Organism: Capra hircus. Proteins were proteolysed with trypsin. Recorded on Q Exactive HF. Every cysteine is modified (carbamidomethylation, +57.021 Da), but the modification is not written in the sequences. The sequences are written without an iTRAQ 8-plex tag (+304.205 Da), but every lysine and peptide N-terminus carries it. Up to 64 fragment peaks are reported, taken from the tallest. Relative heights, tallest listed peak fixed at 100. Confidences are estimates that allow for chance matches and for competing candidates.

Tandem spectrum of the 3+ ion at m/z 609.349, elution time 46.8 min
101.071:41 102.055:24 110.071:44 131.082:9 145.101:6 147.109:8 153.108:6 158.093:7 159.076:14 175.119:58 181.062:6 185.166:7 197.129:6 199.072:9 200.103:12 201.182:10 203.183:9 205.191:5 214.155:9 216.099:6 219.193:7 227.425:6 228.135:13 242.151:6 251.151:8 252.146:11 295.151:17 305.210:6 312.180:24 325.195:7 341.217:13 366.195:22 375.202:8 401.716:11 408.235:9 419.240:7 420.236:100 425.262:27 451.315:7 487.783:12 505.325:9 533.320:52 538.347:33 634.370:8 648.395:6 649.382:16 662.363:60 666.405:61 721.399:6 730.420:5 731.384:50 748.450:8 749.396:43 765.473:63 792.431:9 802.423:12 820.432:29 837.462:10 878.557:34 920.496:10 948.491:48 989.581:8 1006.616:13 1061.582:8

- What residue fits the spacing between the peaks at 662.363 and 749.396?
  A difference of 87.033 is observed; it matches serine (S), residue mass 87.032.

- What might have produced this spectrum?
  DLESAQLVQILHR
Reliability: very high, 99%

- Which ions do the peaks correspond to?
  Q immonium 101.07
E immonium 102.06
H immonium 110.07
internal-SA-CO 131.08
y1-NH3 158.09
internal-SA 159.08
y1 175.12
internal-AQ 200.10
internal-QL-CO 214.16
internal-VQ 228.14
internal-QL 242.15
internal-LH 251.15
y2-NH3 295.15
whole tag 305.21
y2 312.18
y5-NH3^2+ 325.20
internal-QLV 341.22
y3-NH3 408.24
b1 420.24
y3 425.26
a2 505.33
b2 533.32
y4 538.35
a3 634.37
y5-NH3 649.38
b3 662.36
y5 666.41
a4 721.40
b4-H2O 731.38
y6-NH3 748.45
b4 749.40
y6 765.47
b5-H2O 802.42
b5 820.43
y7 878.56
a6 920.50
b6 948.49
y8-NH3 989.58
y8 1006.62
b7 1061.58

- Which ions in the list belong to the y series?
  y1, y2, y3, y4, y5, y6, y7 and y8.

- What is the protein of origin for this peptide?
  Rap1 GTPase-GDP dissociation stimulator 1 (RAP1GDS1, A0A452EFV7), residues 529 to 541.